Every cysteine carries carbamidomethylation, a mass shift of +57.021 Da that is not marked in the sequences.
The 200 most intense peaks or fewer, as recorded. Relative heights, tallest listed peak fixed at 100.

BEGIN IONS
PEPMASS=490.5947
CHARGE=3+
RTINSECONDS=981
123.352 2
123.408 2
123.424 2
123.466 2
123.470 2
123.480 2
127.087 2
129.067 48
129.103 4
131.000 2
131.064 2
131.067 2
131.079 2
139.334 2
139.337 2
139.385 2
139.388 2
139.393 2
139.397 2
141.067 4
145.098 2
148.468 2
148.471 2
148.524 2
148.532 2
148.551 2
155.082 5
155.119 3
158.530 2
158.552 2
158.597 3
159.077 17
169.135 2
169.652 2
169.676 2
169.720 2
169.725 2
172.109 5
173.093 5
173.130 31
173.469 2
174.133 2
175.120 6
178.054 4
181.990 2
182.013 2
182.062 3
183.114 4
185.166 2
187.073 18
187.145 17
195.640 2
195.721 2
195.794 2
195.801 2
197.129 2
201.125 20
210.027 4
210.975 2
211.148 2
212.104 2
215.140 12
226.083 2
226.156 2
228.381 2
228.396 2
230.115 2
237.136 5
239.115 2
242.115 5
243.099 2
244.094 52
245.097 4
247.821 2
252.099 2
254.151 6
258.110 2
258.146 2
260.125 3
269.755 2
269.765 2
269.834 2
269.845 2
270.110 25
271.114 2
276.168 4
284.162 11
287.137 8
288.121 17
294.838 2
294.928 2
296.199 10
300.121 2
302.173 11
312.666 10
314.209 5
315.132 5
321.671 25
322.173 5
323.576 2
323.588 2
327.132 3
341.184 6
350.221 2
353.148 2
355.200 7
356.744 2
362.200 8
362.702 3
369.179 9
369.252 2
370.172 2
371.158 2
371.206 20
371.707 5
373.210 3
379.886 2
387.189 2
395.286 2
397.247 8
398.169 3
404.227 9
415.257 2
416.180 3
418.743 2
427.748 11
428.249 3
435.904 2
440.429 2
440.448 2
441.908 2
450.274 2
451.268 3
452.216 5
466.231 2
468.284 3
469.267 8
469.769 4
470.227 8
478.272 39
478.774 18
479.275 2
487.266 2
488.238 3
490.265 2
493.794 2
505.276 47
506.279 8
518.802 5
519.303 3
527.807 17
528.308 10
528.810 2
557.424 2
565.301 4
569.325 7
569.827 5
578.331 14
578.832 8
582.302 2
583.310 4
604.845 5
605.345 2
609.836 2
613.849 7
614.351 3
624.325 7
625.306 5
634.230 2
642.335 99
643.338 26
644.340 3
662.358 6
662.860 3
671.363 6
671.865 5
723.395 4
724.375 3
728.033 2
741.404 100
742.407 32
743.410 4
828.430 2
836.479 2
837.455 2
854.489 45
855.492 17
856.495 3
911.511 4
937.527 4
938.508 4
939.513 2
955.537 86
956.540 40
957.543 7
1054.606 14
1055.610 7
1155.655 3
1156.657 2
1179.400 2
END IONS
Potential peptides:
  GADATVTIVHTQTR	99%
PTMs: none
Molecular formula: C61H104N20O22
Monoisotopic mass: 1468.7634 Da
Error: -0.8 ppm
Bonds covered: 12 of 13
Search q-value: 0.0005
Protein: Bifunctional protein FolD (folD, Q1Q648)
Organism: Kuenenia stuttgartiensis
Identified fragments: y6 = 741.404 | y5 = 642.335 | y8 = 955.537 | b3 = 244.094 | b2 = 129.067 | y4 = 505.276 | y7 = 854.489 | y8 M+1 = 956.540 | y8^2 = 478.272 | y6 M+1 = 742.407 | internal TV-CO = 173.130 | y5 M+1 = 643.338 | internal DAT-H2O = 270.110 | y5^2 = 321.671 | y6^2 = 371.206 | internal TV = 201.125 | internal AD = 187.073 | y8^2 M+1 = 478.774 | internal TI-CO = 187.145 | internal DAT = 288.121 | y7 M+1 = 855.492 | y9^2 = 527.807 | internal AD-CO = 159.077 | y10^2 = 578.331 | y9 = 1054.606 | internal TI = 215.140 | y7^2 = 427.748 | internal TVT = 302.173 | internal TVT-H2O = 284.162 | y5-H2O^2 = 312.666 | y9^2 M+1 = 528.308 | internal VTI-H2O = 296.199 | y3 = 404.227 | y10^2 M+1 = 578.832 | y4 M+1 = 506.279 | a4 = 287.137 | y6-H2O^2 = 362.200 | y8-H2O^2 = 469.267 | y10-H2O^2 = 569.325 | y8 M+2 = 957.543 | y11^2 = 613.849 | y5-H2O = 624.325 | y9 M+1 = 1055.610 | y12^2 = 671.363 | y1 = 175.120 | y12-H2O^2 = 662.358 | y5^2 M+1 = 322.173 | b4 = 315.132 | y10-H2O^2 M+1 = 569.827 | y6^2 M+1 = 371.707 | internal VTI = 314.209 | y12^2 M+1 = 671.865 | internal AT = 173.093 | internal VH = 237.136 | y9-H2O^2 = 518.802 | y11-H2O^2 = 604.845 | internal AT-H2O = 155.082 | y5-NH3 = 625.306 | internal TV-H2O = 183.114 | y6-H2O = 723.395 | y6 M+2 = 743.410 | y8-H2O^2 M+1 = 469.769 | y8-H2O = 937.527 | y8-NH3 = 938.508 | y2 = 276.168 | b3 M+1 = 245.097 | y11^2 M+1 = 614.351 | b5-H2O = 398.169 | y7^2 M+1 = 428.249 | y6-H2O^2 M+1 = 362.702 | internal ATVT = 373.210 | y6-NH3 = 724.375 | y10 = 1155.655 | b5 = 416.180 | y9-H2O^2 M+1 = 519.303 | y12-H2O^2 M+1 = 662.860 | y7 M+2 = 856.495 | y5 M+2 = 644.340 | internal TIVH = 451.268 | internal TVTI = 415.257 | y8^2 M+2 = 479.275 | y9^2 M+2 = 528.810 | y7-H2O^2 = 418.743 | internal DAT-H2O M+1 = 271.114 | y11-H2O^2 M+1 = 605.345 | y4-H2O = 487.266 | internal TQ-H2O = 212.104 | internal DATV = 387.189 | internal IVH = 350.221 | y8-NH3 M+1 = 939.513 | internal ADA = 258.110 | internal AT-CO = 145.098 | internal TV-CO M+1 = 174.133 | y7-H2O = 836.479 | y7-NH3 = 837.455 | y10 M+1 = 1156.657 | internal HT = 239.115 | internal TI-H2O = 197.129 | b3-H2O = 226.083 | internal TQ = 230.115

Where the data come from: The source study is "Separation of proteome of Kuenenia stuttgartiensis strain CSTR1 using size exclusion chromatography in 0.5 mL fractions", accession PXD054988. The sample was obtained from Candidatus Kuenenia stuttgartensis. Enzyme used for proteolysis: trypsin. Mass spectrometer: Orbitrap Fusion. Fragmentation method: HCD.